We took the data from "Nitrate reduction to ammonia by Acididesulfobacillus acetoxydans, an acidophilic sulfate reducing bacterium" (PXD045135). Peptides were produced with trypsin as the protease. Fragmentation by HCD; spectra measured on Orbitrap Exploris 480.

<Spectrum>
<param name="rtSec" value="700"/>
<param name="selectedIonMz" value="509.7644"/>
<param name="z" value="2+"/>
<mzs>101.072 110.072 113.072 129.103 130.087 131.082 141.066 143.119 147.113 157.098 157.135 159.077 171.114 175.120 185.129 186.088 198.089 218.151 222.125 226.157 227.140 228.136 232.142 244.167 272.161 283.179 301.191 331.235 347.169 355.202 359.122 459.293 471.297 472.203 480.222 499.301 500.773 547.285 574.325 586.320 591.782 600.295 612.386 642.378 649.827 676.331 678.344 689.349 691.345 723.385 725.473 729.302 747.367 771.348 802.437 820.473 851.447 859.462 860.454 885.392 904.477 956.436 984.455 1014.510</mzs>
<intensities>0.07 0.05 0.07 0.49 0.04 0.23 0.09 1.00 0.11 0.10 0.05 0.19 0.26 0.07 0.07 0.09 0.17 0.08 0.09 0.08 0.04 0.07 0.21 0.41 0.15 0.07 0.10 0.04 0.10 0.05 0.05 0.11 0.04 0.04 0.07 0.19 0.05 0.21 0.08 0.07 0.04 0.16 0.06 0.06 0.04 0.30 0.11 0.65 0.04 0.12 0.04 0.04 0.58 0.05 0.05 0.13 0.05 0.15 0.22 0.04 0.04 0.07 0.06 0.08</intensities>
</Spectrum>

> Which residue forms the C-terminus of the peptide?
Residue: arginine (R).

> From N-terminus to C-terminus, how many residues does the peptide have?
It contains 10 residues.

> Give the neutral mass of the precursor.
The expression (m/z − 1.00728) × 2 evaluates to 1017.514 Da.

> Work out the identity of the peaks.
131.082 a2+, 141.066 b2-H2O+, 159.077 b2+, 175.120 y1+, 232.142 y2+, 244.167 a3+, 272.161 b3+, 347.169 y3+, 547.285 y5+, 676.331 y6+, 747.367 y7+, 860.454 y8+

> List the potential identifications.
SAIAESIN(deam)GR [firm]

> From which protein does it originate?
Aminotransferase (DEACI_0575, A0A8S0WNT7), residues 81 to 90.

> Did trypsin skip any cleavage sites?
No missed cleavages.